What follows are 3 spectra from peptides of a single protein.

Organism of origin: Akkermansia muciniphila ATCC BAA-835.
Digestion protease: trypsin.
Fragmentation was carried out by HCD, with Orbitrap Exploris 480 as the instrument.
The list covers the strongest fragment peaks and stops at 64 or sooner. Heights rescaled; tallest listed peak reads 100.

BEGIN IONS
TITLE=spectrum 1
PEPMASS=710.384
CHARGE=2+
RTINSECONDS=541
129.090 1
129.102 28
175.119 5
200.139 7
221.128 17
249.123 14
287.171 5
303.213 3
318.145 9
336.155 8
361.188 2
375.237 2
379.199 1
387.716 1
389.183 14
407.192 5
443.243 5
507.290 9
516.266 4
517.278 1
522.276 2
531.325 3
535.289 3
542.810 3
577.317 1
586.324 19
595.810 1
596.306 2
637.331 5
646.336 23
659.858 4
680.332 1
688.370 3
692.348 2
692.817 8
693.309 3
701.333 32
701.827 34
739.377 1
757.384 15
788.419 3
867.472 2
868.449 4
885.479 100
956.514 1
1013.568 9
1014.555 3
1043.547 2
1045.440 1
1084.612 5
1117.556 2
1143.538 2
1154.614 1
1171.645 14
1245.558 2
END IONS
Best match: TFSAKPQEVERK
Assignment confidence: very strong
Next best: -
Annotated peaks: 129.102 [y1-H2O+] | 200.139 [int AK] | 221.128 [a2+] | 249.123 [b2+] | 287.171 [int SAK] | 303.213 [y2+] | 318.145 [b3-H2O+] | 336.155 [b3+] | 379.199 [a4+] | 389.183 [b4-H2O+] | 407.192 [b4+] | 443.243 [y7++] | 507.290 [y8++] | 517.278 [b5-H2O+] | 531.325 [y4+] | 535.289 [b5+] | 542.810 [y9++] | 577.317 [y10-H2O++] | 586.324 [y10++] | 637.331 [b11++] | 659.858 [y11++] | 739.377 [int PQEVER] | 788.419 [y6+] | 867.472 [y7-H2O+] | 868.449 [y7-NH3+] | 885.479 [y7+] | 1013.568 [y8+] | 1084.612 [y9+] | 1117.556 [b10+] | 1154.614 [y10-NH3+] | 1171.645 [y10+]

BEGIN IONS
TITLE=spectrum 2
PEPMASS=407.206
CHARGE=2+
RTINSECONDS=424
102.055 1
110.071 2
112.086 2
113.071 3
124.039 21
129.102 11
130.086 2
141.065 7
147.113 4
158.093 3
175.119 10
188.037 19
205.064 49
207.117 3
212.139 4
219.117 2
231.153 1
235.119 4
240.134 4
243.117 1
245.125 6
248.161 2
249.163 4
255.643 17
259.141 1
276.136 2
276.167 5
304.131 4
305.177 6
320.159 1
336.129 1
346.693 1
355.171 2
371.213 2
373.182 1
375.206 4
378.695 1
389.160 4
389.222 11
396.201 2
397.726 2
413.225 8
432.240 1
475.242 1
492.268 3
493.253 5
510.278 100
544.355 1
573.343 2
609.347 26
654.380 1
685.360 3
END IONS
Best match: GM[+15.9949]VPHTR
Assignment confidence: very strong
Next best: -
Annotated peaks: 110.071 [H immonium] | 112.086 [R-NH3 immonium] | 141.065 [b2-CH4SO+] | 158.093 [y1-NH3+] | 175.119 [y1+] | 205.064 [b2+] | 235.119 [int PH] | 240.134 [b3-CH4SO+] | 255.643 [y4++] | 259.141 [y2-NH3+] | 276.136 [a3+] | 276.167 [y2+] | 304.131 [b3+] | 305.177 [y5++] | 346.693 [y6-CH4SO++] | 375.206 [prec-CH4SO++] | 378.695 [y6++] | 396.201 [y3-NH3+] | 413.225 [y3+] | 492.268 [y4-H2O+] | 493.253 [y4-NH3+] | 510.278 [y4+] | 609.347 [y5+]

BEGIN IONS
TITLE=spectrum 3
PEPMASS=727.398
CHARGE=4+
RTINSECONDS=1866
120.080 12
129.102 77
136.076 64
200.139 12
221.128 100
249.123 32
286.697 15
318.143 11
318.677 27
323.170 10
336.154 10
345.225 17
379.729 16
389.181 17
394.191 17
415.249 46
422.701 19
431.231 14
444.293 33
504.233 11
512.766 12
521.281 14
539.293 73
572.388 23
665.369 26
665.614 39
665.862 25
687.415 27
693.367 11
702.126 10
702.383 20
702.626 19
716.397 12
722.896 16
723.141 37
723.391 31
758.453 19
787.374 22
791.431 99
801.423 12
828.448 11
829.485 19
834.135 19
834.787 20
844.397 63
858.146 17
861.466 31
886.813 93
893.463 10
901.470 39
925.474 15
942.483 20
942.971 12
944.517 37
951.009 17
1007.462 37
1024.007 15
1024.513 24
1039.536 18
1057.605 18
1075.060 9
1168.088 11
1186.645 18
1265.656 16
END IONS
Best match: TFSAKPQEVERKWYVIDAADKVLGR
Assignment confidence: strong
Next best: -
Annotated peaks: 120.080 [F immonium] | 136.076 [Y immonium] | 200.139 [int AK] | 221.128 [a2+] | 249.123 [b2+] | 286.697 [y5++] | 318.143 [b3-H2O+] | 336.154 [b3+] | 345.225 [y3+] | 379.729 [y7++] | 389.181 [b4-H2O+] | 415.249 [y8++] | 444.293 [y4+] | 572.388 [y5+] | 665.369 [y23++++] | 665.614 [y23++++ isotope] | 665.862 [y23++++ 2nd isotope] | 687.415 [y6+] | 693.367 [b17+++] | 716.397 [y18+++] | 722.896 [prec-H2O++++] | 723.141 [prec-NH3++++] | 723.391 [prec-NH3++++ isotope] | 758.453 [y7+] | 791.431 [y20+++] | 829.485 [y8+] | 834.135 [y21+++] | 886.813 [y23+++] | 925.474 [b15++] | 944.517 [y9+] | 1039.536 [b17++] | 1057.605 [y10+] | 1075.060 [b18++] | 1168.088 [b20++] | 1186.645 [y20++]
Likely interfering peptide: EGRPVPPQYAGLKFFNVYGPNEYHK, 4+, precursor 727.62. Ions: 539.293 [b5+] | 787.374 [y6+] | 844.397 [y7+] | 1007.462 [y8+]

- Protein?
  Large ribosomal subunit protein uL13 (rplM, B2URH4).

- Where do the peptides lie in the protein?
  TFSAKPQEVERK (3-14), TFSAKPQEVERKWYVIDAADKVLGR (3-27), GMVPHTR (107-113).

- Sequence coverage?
  A total of 32 of 142 residues (23%).